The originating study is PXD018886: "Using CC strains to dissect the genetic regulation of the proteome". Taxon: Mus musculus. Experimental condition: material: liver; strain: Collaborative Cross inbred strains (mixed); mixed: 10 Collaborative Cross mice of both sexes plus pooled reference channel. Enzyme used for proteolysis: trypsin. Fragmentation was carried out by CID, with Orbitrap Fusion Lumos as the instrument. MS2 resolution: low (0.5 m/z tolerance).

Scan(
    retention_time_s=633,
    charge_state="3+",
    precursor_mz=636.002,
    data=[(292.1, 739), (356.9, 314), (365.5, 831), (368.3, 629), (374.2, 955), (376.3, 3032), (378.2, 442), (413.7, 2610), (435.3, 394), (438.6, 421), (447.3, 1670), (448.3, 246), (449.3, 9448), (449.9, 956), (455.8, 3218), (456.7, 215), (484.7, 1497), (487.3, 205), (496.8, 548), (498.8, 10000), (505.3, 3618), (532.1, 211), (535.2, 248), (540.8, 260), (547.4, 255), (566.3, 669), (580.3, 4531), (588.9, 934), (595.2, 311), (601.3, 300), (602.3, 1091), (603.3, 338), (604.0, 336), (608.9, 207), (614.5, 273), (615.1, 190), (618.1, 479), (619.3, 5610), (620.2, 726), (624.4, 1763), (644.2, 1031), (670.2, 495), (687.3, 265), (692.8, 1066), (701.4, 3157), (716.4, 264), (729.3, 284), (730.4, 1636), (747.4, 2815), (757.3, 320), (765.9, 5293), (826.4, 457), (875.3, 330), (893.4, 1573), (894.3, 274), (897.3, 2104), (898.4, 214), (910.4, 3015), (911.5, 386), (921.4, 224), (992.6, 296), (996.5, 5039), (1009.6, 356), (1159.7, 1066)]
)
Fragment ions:
m/z 376.3: y(1)+ +K(tmt)
m/z 505.3: y(2)+ +E
m/z 619.3: y(3)+ +N
m/z 747.4: y(4)+ +Q
m/z 374.2: y(4)++
m/z 910.4: y(5)+ +Y
m/z 455.8: y(5)++
m/z 1009.6: y(6)+ +V
m/z 540.8: y(7)++ +A
m/z 595.2: b(3)+ +(tmt)-HID
m/z 378.2: b(4)++ +C(cam)
m/z 826.4: b(5)+ +A
m/z 413.7: b(5)++
m/z 897.3: b(6)+ +A
m/z 449.3: b(6)++
m/z 996.5: b(7)+ +V
m/z 498.8: b(7)++
m/z 1159.7: b(8)+ +Y
m/z 580.3: b(8)++
m/z 644.2: b(9)++ +Q
m/z 701.4: b(10)++ +N
m/z 765.9: b(11)++ +E
m/z 487.3: y(2)-H2O+
m/z 601.3: y(3)-H2O+
m/z 602.3: y(3)-NH3+
m/z 730.4: y(4)-NH3+
m/z 893.4: y(5)-NH3+
m/z 692.8: b(10)-NH3++ or b(10)-H2O++
m/z 603.3: y(3)-NH3+ M+1
m/z 620.2: y(3)+ M+1
m/z 894.3: y(5)-NH3+ M+1
m/z 898.4: b(6)+ M+1
m/z 911.5: y(5)+ M+1
Peptide call: (tmt)-HIDC(cam)AAVYQNEK(tmt) (prob. 99%)
Bonds covered: 9 of 11; From protein: Akr1c20 protein (Akr1c20, Q8VC77); Species: Mus musculus